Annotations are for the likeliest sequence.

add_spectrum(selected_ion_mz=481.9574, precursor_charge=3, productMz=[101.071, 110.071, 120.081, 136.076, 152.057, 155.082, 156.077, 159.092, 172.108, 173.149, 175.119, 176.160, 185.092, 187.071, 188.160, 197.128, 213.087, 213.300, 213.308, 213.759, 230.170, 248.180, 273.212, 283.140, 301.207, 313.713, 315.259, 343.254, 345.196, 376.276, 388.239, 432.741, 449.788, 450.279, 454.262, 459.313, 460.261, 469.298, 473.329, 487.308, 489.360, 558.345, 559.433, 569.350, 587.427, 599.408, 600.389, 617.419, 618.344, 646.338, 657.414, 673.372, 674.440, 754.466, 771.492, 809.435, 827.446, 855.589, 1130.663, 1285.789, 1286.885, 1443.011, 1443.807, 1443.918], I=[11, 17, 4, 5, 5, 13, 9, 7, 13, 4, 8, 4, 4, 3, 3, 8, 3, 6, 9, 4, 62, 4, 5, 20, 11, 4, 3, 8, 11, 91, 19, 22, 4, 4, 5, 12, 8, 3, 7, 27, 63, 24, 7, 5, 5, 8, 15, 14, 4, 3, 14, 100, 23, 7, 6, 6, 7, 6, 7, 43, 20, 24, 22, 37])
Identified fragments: 376.276: y1, 489.360: y2, 617.419: y3, 674.440: y4, 771.492: y5, 301.207: b1, 388.239: b2, 487.308: b3, 558.345: b4, 673.372: b5, 827.446: b7, 599.408: y3-18, 600.389: y3-17, 657.414: y4-17, 754.466: y5-17, 469.298: b3-18, 809.435: b7-18, 273.212: a1, 459.313: a3, 155.082: PG internal, 185.092: DP-28 internal, 187.071: AD internal, 213.087: DP internal, 283.140: PGQ internal, 101.071: imm Q, 230.170: whole tag
Candidate: (tmt)-ASVADPGQLK(tmt)
Certainty: 99%
Modifications: a TMT 6/10/11-plex tag on the N-terminus and a TMT 6/10/11-plex tag on K10
Monoisotopic mass: 1442.8499 Da
Error: +0.3 ppm
Explained intensity: 61%
Source protein: Synaptotagmin-like protein 1 (SYTL1, Q8IYJ3)
Protein positions: 68-77

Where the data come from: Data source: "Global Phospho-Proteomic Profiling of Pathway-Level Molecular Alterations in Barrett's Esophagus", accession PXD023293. Sample species: Homo sapiens. Pilot study mapping proteome and phosphoproteome changes in Barrett's esophagus lesions versus paired adjacent normal squamous tissue and biopsies from non-Barrett's patients. Two cohorts of ten biopsies each (discovery, deeply fractionated; validation, shallow) were TMT-multiplexed, with phosphopeptide enrichment. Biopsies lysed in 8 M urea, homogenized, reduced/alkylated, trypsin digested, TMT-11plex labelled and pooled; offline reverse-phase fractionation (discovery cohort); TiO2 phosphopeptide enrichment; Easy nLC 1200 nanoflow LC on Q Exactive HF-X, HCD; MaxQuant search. Enzyme used for proteolysis: trypsin. Acquisition was done on Q Exactive HF-X. Processing: isotope clusters collapsed and converted to charge 1; other peaks left as measured.